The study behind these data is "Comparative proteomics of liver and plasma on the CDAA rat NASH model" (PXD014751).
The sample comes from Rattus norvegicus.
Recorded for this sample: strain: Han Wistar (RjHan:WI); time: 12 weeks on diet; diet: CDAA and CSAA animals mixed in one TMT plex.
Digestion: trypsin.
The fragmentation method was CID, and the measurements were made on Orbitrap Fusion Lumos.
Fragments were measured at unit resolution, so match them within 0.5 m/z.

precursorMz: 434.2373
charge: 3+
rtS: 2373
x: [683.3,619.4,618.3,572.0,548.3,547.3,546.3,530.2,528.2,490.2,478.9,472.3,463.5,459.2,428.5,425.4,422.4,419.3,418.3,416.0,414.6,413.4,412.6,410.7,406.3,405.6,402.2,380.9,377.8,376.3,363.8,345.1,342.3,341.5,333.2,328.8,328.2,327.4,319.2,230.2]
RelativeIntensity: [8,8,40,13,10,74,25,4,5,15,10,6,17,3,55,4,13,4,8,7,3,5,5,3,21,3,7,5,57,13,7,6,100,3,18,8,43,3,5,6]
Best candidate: REM(ox)LAHGGGK(tmt)
Estimated probability: 0.95
Close rivals: none in contention
Formula: C51[13C]4H94N17[15N]O16S
Theoretical neutral mass: 1299.6920 Da
Mass error: -1.5 ppm
Cleavages seen: 4 of 9
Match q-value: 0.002
Protein: Mitochondrial intermediate peptidase (Mipep, Q01992)
Protein positions: 662-671
Taxon: Rattus norvegicus
Residues whose order the peaks leave open: R1-L4, A5-H6
Ion assignments: y1 = 376.3, b6²⁺ = 377.8, b7²⁺ = 406.3, p-H2O³⁺ = 428.5, b9²⁺ = 463.5, y3-H2O = 472.3, y3 = 490.2, b4-H2O = 528.2, b4 = 546.3, y4 = 547.3, y4 isotope = 548.3